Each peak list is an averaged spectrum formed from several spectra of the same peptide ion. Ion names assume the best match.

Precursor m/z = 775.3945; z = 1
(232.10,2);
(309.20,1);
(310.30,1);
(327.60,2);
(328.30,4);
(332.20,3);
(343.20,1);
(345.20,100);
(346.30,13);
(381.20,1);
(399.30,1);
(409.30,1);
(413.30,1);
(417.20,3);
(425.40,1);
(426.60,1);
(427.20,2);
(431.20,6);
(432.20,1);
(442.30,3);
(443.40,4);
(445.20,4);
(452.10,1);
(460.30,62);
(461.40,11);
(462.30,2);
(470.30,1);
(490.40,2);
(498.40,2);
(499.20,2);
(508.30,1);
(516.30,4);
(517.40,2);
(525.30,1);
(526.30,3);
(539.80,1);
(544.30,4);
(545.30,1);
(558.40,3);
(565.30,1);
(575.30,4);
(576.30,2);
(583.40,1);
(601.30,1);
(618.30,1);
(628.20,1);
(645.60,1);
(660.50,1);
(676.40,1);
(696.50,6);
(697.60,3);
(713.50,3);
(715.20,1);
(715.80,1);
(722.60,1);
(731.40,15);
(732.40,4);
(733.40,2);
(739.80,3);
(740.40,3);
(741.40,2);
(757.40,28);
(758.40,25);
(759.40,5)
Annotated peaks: y3 = 345.20, y4 = 460.30, y5 = 575.30, b5-H2O = 526.30, p-H2O = 757.40, y4 isotope = 461.40, y5 isotope = 576.30
Possible identities: {"VTDDIGR": "99%"}
Chemical formula: C31H54N10O13; Monoisotopic mass: 774.3872 Da; Backbone bonds with an ion: 3 of 6; Protein match: Leucine--tRNA ligase (leuS, P07813); Position in protein: 712-718; Species: Escherichia coli

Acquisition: Sample source (organism): Escherichia coli. The spectra were recorded with CID fragmentation. Low-resolution MS/MS; allow 0.5 m/z on fragment masses.